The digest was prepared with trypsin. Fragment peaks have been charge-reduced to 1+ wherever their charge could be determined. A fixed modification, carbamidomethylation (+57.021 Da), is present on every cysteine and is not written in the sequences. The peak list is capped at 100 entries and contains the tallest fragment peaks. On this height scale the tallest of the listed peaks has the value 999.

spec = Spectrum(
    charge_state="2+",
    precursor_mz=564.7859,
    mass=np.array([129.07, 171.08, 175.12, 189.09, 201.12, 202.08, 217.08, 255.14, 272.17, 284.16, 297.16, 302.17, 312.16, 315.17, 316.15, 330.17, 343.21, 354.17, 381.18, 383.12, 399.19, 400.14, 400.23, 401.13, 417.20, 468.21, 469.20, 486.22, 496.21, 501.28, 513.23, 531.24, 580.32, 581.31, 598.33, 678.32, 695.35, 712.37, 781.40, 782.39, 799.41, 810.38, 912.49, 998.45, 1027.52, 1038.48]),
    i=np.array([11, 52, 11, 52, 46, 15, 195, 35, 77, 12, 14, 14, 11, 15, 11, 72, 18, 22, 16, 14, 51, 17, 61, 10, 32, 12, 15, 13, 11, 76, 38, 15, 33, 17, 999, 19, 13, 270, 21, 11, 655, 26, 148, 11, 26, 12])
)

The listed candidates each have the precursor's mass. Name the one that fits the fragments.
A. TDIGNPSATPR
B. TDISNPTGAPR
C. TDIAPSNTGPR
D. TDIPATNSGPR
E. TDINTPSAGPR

B fits best.

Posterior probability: 99%
Peak assignments:
175.12 → y1 +R
272.17 → y2 +P
343.21 → y3 +A
400.23 → y4 +G
501.28 → y5 +T
598.33 → y6 +P
712.37 → y7 +N
799.41 → y8 +S
912.49 → y9 +I
1027.52 → y10 +D
217.08 → b2 +TD
330.17 → b3 +I
417.20 → b4 +S
531.24 → b5 +N
255.14 → y2-NH3
580.32 → y6-H2O
581.31 → y6-NH3
695.35 → y7-NH3
781.40 → y8-H2O
312.16 → b3-H2O
399.19 → b4-H2O
513.23 → b5-H2O
189.09 → a2
302.17 → a3
129.07 → GA internal
201.12 → IS internal
202.08 → SN internal
297.16 → ISN-H2O internal
315.17 → ISN internal
316.15 → DIS internal